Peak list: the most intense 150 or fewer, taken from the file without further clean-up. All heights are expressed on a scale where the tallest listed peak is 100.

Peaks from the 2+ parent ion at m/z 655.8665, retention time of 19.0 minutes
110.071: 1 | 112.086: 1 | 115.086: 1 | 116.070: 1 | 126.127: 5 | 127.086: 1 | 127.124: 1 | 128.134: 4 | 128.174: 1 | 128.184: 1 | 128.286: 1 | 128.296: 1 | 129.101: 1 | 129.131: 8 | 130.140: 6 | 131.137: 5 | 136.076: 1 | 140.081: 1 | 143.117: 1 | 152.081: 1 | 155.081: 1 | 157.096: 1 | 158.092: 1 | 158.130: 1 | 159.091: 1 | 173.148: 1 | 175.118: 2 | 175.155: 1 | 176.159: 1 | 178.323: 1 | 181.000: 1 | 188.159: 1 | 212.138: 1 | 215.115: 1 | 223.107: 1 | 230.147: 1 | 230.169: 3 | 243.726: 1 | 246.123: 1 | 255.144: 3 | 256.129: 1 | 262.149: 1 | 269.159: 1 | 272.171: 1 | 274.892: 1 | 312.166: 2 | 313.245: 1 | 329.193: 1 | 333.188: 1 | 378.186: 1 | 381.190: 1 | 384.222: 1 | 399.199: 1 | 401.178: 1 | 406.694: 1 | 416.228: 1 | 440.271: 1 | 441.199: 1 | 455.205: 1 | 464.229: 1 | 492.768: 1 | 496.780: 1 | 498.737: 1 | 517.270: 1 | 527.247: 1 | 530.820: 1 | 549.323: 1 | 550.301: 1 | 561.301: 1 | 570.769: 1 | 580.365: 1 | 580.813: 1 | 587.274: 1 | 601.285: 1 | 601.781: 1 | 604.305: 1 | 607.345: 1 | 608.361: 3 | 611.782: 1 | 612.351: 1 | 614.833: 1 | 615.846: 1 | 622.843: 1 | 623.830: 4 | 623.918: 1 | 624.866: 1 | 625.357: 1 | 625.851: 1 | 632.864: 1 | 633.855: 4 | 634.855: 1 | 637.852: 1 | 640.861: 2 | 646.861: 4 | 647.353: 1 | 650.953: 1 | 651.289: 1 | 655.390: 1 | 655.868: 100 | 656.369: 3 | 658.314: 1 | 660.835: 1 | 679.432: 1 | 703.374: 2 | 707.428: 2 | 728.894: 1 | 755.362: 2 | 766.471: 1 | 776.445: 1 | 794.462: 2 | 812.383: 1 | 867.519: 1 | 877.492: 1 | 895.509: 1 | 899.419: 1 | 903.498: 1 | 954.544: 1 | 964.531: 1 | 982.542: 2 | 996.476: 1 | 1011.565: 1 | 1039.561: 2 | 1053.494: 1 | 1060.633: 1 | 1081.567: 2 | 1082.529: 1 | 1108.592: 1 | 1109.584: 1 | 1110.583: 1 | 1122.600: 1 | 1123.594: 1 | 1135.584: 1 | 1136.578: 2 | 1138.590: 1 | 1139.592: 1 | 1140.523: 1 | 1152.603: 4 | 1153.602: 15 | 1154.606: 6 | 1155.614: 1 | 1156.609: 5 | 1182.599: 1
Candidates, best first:
1. SYK[+229.1629]VSTSGPR - 99%
Modifications: a TMT 6/10/11-plex tag on K3; Error: -0.7 ppm; Bond coverage: 9 of 9; Protein: Keratin, type II cytoskeletal 8 (KRT8, P05787); Species: Homo sapiens; Measured neutral mass: 1309.718 Da
Annotation:
175.118	y1+
272.171	y2+
329.193	y3+
416.228	y4+
517.270	y5+
604.305	y6+
703.374	y7+
1060.633	y8+
530.820	y8++
612.351	y9++
608.361	b3+
707.428	b4+
794.462	b5+
895.509	b6+
982.542	b7+
1039.561	b8+
158.092	y1-NH3+
255.144	y2-NH3+
312.166	y3-NH3+
399.199	y4-NH3+
587.274	y6-NH3+
776.445	b5-H2O+
877.492	b6-H2O+
964.531	b7-H2O+
223.107	a2+
580.365	a3+
679.432	a4+
766.471	a5+
867.519	a6+
954.544	a7+
1011.565	a8+
646.861	precursor-H2O++
647.353	precursor-NH3++
655.868	precursor++
112.086	R-NH3 immonium
136.076	Y immonium
230.169	whole tag
126.127	reporter
127.124	reporter
128.134	reporter
129.131	reporter
130.140	reporter
131.137	reporter
656.369	precursor++ isotope

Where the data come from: The sample was sourced from Homo sapiens. Protein digestion was performed with trypsin. Data were collected with HCD fragmentation on Orbitrap Fusion Lumos.